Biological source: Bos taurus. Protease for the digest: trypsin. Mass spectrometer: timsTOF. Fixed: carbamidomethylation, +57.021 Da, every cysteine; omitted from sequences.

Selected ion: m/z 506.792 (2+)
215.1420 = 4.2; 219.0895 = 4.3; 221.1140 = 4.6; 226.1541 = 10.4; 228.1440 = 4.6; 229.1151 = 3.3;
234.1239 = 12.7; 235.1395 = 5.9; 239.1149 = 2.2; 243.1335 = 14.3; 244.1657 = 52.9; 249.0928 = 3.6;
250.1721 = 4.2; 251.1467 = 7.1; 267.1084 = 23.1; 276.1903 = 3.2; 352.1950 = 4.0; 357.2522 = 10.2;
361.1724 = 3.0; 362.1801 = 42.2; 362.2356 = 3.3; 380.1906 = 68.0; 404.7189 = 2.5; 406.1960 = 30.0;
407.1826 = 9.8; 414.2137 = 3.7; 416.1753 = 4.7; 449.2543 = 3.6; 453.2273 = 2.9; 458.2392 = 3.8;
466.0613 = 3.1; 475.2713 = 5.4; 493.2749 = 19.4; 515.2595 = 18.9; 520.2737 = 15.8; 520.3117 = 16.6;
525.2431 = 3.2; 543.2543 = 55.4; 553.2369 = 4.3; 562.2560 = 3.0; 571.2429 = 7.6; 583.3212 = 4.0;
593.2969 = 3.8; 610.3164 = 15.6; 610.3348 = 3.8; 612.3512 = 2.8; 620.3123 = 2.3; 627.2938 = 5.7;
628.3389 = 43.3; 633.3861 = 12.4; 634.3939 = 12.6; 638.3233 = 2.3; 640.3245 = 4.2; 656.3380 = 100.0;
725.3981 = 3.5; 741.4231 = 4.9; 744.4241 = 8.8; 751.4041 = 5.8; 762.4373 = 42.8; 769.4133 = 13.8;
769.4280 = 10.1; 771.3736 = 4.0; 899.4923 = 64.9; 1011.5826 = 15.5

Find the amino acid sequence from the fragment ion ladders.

Neutral mass 1011.569 Da (precursor m/z 506.792, 2+).

From the C-terminus, the y series, with water plus one proton (19.018) as its origin:
y2 244.1657: +225.1479 = a gap (could be K + P, in either order)
y3 357.2522: +113.0865 = L/I
y4 520.3117: +163.0595 = Y
y5 633.3861: +113.0744 = L/I
y6 762.4373: +129.0512 = E
y7 899.4923: +137.0550 = H
From the last y ion to the intact peptide (MH+): 113.08 = L/I

Reading the b ions from the N-terminus, with a proton (1.007) as the start:
b2 251.1467: +250.1394 = a gap (could be H + L/I, in either order)
b3 380.1906: +129.0439 = E
b4 493.2749: +113.0843 = L/I
b5 656.3380: +163.0631 = Y
b6 769.4280: +113.0900 = L/I
Difference between MH+ less water and the last b ion: 225.14 = a gap (could be K + P, in either order)

That gives LHELYL{225.1479}; these steps do not settle the rest. Mass does not tell L from I, so L stands for either.

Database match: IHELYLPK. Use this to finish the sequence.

PK weighs 225.148, for the gap of 225.1479.
Calculated mass 1011.575 Da; observed 1011.569 Da.

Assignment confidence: 0.99
Fragment matches: [(656.3380, "b5"), (380.1906, "b3"), (899.4923, "y7"), (543.2543, "internal-HELY"), (244.1657, "y2"), (628.3389, "a5"), (762.4373, "y6"), (362.1801, "b3-H2O"), (406.1960, "internal-ELY"), (267.1084, "internal-HE"), (493.2749, "b4"), (520.3117, "y4"), (243.1335, "internal-EL"), (633.3861, "y5"), (226.1541, "y2-H2O"), (357.2522, "y3"), (769.4280, "b6"), (744.4241, "y6-H2O"), (251.1467, "b2"), (751.4041, "b6-H2O"), (475.2713, "b4-H2O"), (741.4231, "a6"), (352.1950, "a3"), (638.3233, "b5-H2O"), (239.1149, "internal-HE-CO")]